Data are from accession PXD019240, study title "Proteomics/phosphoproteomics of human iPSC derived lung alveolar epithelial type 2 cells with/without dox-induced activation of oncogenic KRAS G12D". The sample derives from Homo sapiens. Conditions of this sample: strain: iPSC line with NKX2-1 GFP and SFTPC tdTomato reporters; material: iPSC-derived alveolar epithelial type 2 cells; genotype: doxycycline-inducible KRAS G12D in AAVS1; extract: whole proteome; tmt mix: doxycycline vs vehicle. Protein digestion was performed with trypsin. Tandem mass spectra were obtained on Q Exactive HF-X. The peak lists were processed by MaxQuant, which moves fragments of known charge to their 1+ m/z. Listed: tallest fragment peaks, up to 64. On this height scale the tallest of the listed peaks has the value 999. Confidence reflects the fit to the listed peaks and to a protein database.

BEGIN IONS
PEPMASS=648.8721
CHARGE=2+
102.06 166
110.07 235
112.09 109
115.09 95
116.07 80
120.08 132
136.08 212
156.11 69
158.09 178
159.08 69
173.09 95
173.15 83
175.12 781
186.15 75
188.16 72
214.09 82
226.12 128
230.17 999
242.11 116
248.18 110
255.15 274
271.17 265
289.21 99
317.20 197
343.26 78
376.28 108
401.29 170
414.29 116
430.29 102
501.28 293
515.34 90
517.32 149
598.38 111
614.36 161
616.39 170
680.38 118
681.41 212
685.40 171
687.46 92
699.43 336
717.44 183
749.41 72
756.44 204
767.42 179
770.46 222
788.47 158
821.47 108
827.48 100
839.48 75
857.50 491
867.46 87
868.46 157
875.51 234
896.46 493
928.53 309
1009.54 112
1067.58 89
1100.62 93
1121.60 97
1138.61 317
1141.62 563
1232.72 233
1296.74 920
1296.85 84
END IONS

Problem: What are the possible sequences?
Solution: [+229.1629]-SLSYSEILR, probability 99%

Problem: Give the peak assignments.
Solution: 102.06 is imm(E), 112.09 is imm(R-NH3), 136.08 is imm(Y), 158.09 is y1-NH3, 175.12 is y1, 230.17 is cleaved tag, 289.21 is a1, 317.20 is b1, 401.29 is y3, 430.29 is b2, 517.32 is b3, 680.38 is b4, 749.41 is b5-H2O, 767.42 is b5, 867.46 is y7, 868.46 is a6, 896.46 is b6, 1009.54 is b7, 1296.74 is p

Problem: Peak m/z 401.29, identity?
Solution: What appears at m/z 401.29 is y3, namely the last 3 residues (ILR), charge 1+.

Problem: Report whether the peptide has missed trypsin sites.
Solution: Zero.

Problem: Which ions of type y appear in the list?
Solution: y1, y3 and y7.

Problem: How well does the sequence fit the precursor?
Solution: Error in ppm: +0.6 (calculated m/z 648.8717).